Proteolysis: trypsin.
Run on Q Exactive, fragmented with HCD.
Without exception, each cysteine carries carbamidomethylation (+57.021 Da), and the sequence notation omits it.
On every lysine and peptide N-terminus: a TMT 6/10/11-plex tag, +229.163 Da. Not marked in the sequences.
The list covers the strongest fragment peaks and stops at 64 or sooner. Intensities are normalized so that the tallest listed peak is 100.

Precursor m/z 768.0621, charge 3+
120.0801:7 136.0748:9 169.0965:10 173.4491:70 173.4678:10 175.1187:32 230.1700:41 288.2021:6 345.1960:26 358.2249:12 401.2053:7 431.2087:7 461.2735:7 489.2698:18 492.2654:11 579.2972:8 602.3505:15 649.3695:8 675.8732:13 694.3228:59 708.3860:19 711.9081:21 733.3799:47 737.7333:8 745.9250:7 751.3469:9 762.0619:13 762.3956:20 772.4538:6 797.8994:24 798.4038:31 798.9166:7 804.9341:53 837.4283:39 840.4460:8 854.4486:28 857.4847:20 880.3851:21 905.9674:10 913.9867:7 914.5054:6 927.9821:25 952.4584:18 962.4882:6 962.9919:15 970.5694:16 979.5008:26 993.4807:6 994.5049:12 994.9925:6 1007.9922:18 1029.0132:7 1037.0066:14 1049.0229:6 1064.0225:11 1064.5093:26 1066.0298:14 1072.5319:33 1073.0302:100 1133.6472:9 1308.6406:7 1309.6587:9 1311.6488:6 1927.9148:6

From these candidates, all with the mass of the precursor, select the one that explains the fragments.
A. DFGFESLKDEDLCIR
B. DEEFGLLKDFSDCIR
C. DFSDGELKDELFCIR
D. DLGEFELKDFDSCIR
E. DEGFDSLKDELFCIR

Option: C; peptide: DFSDGELKDELFCIR. Matched b and y ions by option: 8 for A, 6 for B, 22 for C, 6 for D and 16 for E.

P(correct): 0.99
Assignments:
- 120.0801: Imm-F
- 175.1187: y1
- 230.1700: intact tag
- 288.2021: y2
- 345.1960: b1
- 431.2087: y3-NH3
- 492.2654: b2
- 579.2972: b3
- 675.8732: b8²⁺
- 694.3228: b4
- 708.3860: y5
- 711.9081: y9²⁺
- 733.3799: b9²⁺
- 751.3469: b5
- 762.0619: prec-H2O³⁺
- 762.3956: prec-NH3³⁺
- 797.8994: b10²⁺
- 798.4038: b10²⁺+i
- 804.9341: y11²⁺
- 837.4283: y6
- 854.4486: b11²⁺
- 880.3851: b6
- 905.9674: y13²⁺
- 927.9821: b12²⁺
- 952.4584: y7
- 979.5008: y14²⁺
- 993.4807: b7
- 1007.9922: b13²⁺